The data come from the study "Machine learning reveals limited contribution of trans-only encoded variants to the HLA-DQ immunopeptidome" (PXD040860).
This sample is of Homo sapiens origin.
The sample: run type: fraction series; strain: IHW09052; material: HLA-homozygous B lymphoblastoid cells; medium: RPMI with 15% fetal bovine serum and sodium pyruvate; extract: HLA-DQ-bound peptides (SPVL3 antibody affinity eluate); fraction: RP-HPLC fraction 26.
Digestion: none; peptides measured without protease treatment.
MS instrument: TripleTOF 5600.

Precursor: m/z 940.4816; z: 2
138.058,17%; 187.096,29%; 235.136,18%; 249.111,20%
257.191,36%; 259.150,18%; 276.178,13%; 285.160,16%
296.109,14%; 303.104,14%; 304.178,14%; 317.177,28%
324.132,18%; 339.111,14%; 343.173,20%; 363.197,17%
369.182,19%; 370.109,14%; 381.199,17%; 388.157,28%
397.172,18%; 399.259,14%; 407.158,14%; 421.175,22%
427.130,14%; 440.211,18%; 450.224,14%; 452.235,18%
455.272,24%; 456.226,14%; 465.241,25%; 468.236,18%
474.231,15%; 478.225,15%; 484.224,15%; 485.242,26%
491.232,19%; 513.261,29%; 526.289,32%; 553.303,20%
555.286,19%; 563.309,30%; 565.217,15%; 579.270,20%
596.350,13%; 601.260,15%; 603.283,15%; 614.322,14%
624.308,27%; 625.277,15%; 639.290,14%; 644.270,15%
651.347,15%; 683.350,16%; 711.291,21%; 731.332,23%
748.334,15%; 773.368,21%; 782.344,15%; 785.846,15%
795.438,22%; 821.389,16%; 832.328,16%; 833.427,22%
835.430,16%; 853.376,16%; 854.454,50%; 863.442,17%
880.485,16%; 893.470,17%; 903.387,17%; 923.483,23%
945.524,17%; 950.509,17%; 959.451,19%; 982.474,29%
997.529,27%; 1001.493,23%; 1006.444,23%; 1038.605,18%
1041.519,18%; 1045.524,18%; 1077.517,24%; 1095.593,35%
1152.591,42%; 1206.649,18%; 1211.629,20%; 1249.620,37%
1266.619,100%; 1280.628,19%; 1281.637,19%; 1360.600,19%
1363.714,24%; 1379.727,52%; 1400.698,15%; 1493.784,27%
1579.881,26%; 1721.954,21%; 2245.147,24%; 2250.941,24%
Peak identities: 381.199 = y3 +FKS; 468.236 = y4 +S; 555.286 = y5 +S; 854.454 = y8 +ADL; 982.474 = y9 +Q; 1095.593 = y10 +L; 1152.591 = y11 +G; 1266.619 = y12 +N; 1379.727 = y13 +L; 1493.784 = y14 +N; 614.322 = b5; 363.197 = y3-18; 450.224 = y4-18; 651.347 = y6-17; 1077.517 = y10-18; 1249.620 = y12-17; 369.182 = b3-18; 484.224 = b4-17; 880.485 = b8-18; 285.160 = int(LNG); 388.157 = int(SWN)
First choice: LSWNLNGLQADLSSFKS (0.99)
Mods: none | Chemical formula: C84H130N22O27 | Calculated mass: 1878.9476 Da | Matched intensity: 28% | Bond coverage: 10 of 16 | Source protein: Low affinity immunoglobulin epsilon Fc receptor (FCER2, P06734) | Protein positions: 109-125 | Taxon: Homo sapiens | Measured neutral mass: 1878.949 Da | Residues whose order the peaks leave open: L1-W3, A10-L12, F15-S17